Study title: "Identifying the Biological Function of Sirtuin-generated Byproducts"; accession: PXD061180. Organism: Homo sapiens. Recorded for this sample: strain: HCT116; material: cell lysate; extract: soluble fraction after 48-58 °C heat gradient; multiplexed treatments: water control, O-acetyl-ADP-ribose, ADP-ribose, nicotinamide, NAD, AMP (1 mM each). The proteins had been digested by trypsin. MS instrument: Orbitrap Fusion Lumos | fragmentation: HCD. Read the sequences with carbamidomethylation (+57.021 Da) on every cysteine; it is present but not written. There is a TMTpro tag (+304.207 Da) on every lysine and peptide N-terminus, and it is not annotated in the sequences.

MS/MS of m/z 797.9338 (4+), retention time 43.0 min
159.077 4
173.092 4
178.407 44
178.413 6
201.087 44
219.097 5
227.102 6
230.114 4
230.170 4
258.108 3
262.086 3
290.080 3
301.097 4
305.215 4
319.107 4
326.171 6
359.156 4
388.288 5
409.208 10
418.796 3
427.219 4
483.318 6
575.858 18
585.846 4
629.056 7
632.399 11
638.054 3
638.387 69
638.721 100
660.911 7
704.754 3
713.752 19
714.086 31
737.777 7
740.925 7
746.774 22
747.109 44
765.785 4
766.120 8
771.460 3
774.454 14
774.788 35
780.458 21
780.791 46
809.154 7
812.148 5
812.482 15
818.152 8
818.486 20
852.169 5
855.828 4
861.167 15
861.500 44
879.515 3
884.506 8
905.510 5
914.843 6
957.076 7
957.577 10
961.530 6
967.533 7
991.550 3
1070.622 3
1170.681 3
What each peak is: y2 (219.097), b2^2 (418.796), b3^2 (483.318), b5^2 (575.858), b6^2 (632.399), b7^2 (660.911), b8^2 (740.925), b9^2 (957.076), b9^3 (638.387), b11^3 (713.752), b12^3 (746.774), b13^3 (780.458), b14^3 (818.152), b15^3 (861.167), y2-H2O (201.087), internal-TGA (230.114), internal-GAE (258.108), internal-CTG-H2O (301.097), internal-CTG (319.107), internal-PEV (326.171), internal-TGAE (359.156), internal-PEVT (427.219), cleaved tag (305.215), b9^3 13C (638.721), b11^3 13C (714.086), b12^3 13C (747.109), b13^3 13C (780.791), b14^3 13C (818.486), b9^2 13C (957.577)
Candidate sequences:
1. KVEGQLGCKPEVTIECTGAEA (almost certain)
Chemical formula: C118[13C]21H233N29[15N]6O44S2
Theoretical neutral mass: 3187.7039 Da
Error: +0.7 ppm
Share of listed intensity explained: 64%
Backbone bonds with an ion: 13 of 20
Source protein: Sorbitol dehydrogenase (SORD, Q00796)
Position in protein: 235-255
Precursor neutral mass: 3187.706 Da
Residues whose order the peaks leave open: K1-V2, G4-Q5, P10-E11, C16-A19, E20-A21